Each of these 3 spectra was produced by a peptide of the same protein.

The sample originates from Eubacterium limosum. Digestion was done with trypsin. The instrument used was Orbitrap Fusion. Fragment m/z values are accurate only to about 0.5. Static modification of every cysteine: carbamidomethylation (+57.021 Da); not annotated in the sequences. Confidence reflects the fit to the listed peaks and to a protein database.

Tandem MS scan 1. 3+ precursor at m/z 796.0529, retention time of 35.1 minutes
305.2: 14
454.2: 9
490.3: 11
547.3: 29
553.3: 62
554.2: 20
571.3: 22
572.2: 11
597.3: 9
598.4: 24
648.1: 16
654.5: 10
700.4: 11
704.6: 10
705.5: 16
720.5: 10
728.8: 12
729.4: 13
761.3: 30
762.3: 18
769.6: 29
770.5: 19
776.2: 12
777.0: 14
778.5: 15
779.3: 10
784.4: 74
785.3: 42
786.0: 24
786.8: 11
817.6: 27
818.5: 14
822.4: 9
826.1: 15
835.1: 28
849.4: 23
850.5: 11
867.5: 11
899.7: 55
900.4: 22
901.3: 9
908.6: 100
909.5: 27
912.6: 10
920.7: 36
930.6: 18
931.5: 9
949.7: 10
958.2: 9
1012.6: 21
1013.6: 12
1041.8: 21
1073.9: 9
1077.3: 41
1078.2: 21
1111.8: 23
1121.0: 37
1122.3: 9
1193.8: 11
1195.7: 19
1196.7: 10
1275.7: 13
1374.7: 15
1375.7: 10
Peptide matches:
* EDINVFVLDTEVYSNTGGQASK - 99%
Identified fragments:
ion	m/z
y3	305.2
y5	490.3
y6	547.3
y9	849.4
y10	1012.6
y14^2	728.8
y16^2	835.1
y17^2	908.6
y18^2	958.2
b5	571.3
b7	817.6
b8	930.6
b11	1275.7
b12	1374.7
b13^2	769.6
b16^2	920.7
b19^2	1041.8
b20^2	1077.3
b21^2	1121.0
y17-H2O^2	899.7
b4-H2O	454.2
b5-H2O	553.3
b6-H2O	700.4
b8-H2O	912.6
y11 or b21-H2O^2	1111.8
b5-H2O 13C	554.2
b5 13C	572.2
b7 13C	818.5
y9 13C	850.5
b8 13C	931.5
y10 13C	1013.6
b12 13C	1375.7

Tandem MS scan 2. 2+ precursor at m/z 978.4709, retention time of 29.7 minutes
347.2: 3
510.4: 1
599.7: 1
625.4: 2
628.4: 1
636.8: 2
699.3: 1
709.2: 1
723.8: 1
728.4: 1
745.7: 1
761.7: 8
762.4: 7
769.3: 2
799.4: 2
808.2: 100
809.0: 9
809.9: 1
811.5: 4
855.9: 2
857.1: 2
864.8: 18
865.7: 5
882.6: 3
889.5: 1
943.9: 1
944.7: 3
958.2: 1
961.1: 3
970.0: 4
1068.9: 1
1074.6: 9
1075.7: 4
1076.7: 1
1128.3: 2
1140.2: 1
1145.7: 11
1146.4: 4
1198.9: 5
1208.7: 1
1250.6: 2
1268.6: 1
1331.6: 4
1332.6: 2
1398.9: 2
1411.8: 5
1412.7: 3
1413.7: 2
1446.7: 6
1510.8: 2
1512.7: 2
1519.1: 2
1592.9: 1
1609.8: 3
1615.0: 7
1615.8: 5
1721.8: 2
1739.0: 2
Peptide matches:
* VEIPADWANAQDEAVEAK - 99%
Identified fragments:
ion	m/z
y3	347.2
y7	761.7
y8	889.5
y10	1074.6
y11	1145.7
y12	1331.6
y13	1446.7
y15	1615.0
y15^2	808.2
y16^2	864.8
b6	625.4
b7	811.5
b8	882.6
b14	1510.8
b15	1609.8
b16-NH3	1721.8
a13	1411.8
y10 13C	1075.7
y12 13C	1332.6
y15 13C	1615.8

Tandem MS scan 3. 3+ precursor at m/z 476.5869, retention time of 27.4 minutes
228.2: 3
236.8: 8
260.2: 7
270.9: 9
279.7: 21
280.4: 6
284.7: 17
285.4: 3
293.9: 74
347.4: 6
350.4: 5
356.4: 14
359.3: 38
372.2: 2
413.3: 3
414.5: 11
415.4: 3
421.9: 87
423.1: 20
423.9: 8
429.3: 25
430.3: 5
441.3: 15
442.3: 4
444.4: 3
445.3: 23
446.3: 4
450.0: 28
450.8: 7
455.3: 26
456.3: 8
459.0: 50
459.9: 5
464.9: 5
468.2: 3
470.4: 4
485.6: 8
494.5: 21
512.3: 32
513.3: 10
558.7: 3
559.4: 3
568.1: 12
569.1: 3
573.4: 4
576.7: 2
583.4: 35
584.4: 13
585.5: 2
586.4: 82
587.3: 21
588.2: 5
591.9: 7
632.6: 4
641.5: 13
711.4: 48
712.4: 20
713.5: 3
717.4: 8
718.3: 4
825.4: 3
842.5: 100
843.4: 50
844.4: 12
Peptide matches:
* RTNTIMQAAFFK - 99%
Identified fragments:
ion	m/z
y3	441.3
y4	512.3
y5	583.4
y6	711.4
y6^2	356.4
y7	842.5
y7^2	421.9
b3	372.2
b5	586.4
b5^2	293.9
b6	717.4
b6^2	359.3
b8^2	459.0
b9^2	494.5
b10^2	568.1
b11^2	641.5
b4-H2O	455.3
b7-H2O^2	414.5
b8-H2O^2	450.0
a4	445.3
y3 13C	442.3
y4 13C	513.3
y5 13C	584.4
b5 13C	587.3
y6 13C	712.4
b6 13C	718.3
y7 13C	843.4

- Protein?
  Pyruvate:ferredoxin oxidoreductase (nifJ, A0AAC9W427).

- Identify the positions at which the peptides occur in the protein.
  RTNTIMQAAFFK (556-567), VEIPADWANAQDEAVEAK (616-633), EDINVFVLDTEVYSNTGGQASK (988-1009).

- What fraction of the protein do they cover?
  Residues covered: 52; residues in the protein: 1178; coverage: 4%.